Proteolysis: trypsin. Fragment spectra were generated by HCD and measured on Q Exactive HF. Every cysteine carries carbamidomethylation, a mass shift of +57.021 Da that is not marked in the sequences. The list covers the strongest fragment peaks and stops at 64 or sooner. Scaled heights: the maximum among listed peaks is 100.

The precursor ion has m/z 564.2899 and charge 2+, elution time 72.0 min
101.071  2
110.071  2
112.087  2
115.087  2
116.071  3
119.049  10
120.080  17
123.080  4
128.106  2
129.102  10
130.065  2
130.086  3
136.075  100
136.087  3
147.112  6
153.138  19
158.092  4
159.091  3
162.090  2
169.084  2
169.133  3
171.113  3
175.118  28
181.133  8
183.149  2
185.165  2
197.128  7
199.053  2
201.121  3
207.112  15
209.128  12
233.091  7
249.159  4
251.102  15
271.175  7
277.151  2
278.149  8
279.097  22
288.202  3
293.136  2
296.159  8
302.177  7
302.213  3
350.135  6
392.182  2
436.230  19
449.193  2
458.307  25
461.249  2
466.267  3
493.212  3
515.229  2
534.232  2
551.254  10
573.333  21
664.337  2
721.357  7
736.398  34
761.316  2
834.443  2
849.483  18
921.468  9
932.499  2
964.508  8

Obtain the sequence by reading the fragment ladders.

The 2+ precursor at m/z 564.2899 corresponds to a neutral mass of 1126.565 Da.

y ladder, starting at 19.018 for water plus a proton, read from the C-terminus:
y1 175.118: +156.100 = R
y2 288.202: +113.084 = L/I
y4 458.307: +170.105 = maybe A + V, or G + L/I; order not shown
y5 573.333: +115.026 = D
y6 736.398: +163.065 = Y
y7 849.483: +113.085 = L/I
y8 964.508: +115.025 = D
Delta mass, final y ion to intact peptide (MH+): 163.06 = Y

b fragments, read from the N-terminus, starting with one proton (1.007):
b2 279.097: +278.090 = maybe D + Y, or F + M, or M + M(+15.99); order not shown
b3 392.182: +113.085 = L/I

Putting the steps together: YDLYD[170.105 Da]LR. This is not a full sequence. L = Leu or Ile.

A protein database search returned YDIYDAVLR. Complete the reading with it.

AV accounts for the 170.105 gap (calc. 170.106).
Whole peptide: calculated 1126.566 Da, measured 1126.565.

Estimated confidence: confident, 99%
Matched peaks: Y immonium at 136.075, y6 at 736.398, y1 at 175.118, y4 at 458.307, b2 at 279.097, y5 at 573.333, y7 at 849.483, a2 at 251.102, y8 at 964.508, y2-NH3 at 271.175, int YDA at 350.135, y1-NH3 at 158.092, y2 at 288.202, int AV at 171.113, b3 at 392.182, R-NH3 immonium at 112.087